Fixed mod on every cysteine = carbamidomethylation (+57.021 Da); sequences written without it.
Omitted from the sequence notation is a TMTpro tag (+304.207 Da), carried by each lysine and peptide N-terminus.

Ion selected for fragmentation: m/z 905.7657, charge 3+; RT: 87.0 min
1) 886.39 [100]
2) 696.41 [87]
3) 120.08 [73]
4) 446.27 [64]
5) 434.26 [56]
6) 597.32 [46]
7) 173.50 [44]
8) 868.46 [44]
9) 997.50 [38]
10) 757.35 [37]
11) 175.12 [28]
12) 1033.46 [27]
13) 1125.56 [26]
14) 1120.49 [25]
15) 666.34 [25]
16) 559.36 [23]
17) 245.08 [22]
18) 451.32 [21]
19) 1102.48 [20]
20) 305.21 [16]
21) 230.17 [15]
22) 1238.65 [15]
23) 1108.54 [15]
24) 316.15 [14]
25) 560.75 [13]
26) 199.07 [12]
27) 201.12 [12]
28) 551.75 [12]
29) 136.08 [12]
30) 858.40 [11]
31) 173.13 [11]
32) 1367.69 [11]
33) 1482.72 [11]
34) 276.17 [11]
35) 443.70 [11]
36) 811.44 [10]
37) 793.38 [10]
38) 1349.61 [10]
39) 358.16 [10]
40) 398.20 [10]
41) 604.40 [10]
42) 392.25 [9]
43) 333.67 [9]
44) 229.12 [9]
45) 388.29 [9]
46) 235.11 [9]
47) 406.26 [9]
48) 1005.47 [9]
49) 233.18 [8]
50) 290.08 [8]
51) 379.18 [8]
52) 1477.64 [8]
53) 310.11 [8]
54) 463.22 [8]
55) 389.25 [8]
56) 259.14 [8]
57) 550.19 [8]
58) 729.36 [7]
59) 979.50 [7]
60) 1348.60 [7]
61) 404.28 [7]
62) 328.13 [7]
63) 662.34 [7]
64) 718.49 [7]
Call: EYCEFSLDELQEGDHIGLTR, 99%
PTMs: only the fixed ones; Calculated mass: 2714.2819 Da; Mass error: -2.4 ppm; Matched intensity: 79%; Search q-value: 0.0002; Protein match: Neuralized-like protein 4 (Neurl4, D4A198); Protein positions: 423-442; Observed mass: 2714.275 Da; Order not shown by the fragments: none
Explained peaks: 886.39 -> b4 | 696.41 -> y6 | 120.08 -> immonium F | 446.27 -> y4 | 434.26 -> b1 | 597.32 -> b2 | 868.46 -> y8 | 997.50 -> y9 | 757.35 -> b3 | 175.12 -> y1 | 1033.46 -> b5 | 1125.56 -> y10 | 1120.49 -> b6 | 559.36 -> y5 | 245.08 -> int. DE | 1102.48 -> b6-H2O | 305.21 -> intact tag | 1238.65 -> y11 | 1108.54 -> y10-NH3 | 316.15 -> int. SLD | 201.12 -> int. SL | 136.08 -> immonium Y | 858.40 -> a4 | 173.13 -> int. SL-CO | 1367.69 -> y12 | 1482.72 -> y13 | 276.17 -> y2 | 811.44 -> y7 | 1349.61 -> b8 13C | 358.16 -> int. LDE | 229.12 -> int. LD | 235.11 -> int. FS | 406.26 -> a1 | 1005.47 -> a5 | 290.08 -> int. CE | 1477.64 -> b9 | 310.11 -> int. GDH | 463.22 -> int. FSLD | 389.25 -> y3 | 259.14 -> y2-NH3 | 729.36 -> a3 | 979.50 -> y9-H2O | 1348.60 -> b8

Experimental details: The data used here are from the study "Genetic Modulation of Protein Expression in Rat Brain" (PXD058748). Source species: Rattus norvegicus. Sample details: material: whole brain. Protease used: trypsin. The mass spectrometer used was Orbitrap Fusion, with HCD as the fragmentation method.